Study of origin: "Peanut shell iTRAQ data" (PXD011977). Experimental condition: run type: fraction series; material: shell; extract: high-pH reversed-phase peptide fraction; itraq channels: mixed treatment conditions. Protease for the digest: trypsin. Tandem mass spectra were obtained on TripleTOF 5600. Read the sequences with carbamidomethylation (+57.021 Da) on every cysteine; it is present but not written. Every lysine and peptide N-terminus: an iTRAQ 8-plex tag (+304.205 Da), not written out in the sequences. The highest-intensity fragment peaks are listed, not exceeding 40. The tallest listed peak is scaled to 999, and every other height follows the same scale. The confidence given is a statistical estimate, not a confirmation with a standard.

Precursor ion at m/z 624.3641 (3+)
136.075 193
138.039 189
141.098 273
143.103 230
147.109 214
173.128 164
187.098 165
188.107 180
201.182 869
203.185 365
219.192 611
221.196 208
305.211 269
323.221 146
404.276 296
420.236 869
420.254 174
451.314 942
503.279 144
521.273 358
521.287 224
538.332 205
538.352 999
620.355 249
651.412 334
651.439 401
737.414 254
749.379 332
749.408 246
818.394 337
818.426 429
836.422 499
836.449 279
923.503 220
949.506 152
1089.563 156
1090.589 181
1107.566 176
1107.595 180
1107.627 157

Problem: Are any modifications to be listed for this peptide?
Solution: Yes, report deamidation on N1.

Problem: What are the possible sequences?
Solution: N(+0.98)TVESITGIISK - 0.99

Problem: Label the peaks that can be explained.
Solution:
y_2: 538.352
y_1: 451.314
b_1: 420.236
b_5: 836.422
b_5-H2O: 818.426
y_3: 651.439
cleaved tag: 305.211
b_3: 620.355
b_4: 749.408
b_2: 521.287
b_8: 1107.595
b_8-H2O: 1089.563
b_6: 949.506
b_2-H2O: 503.279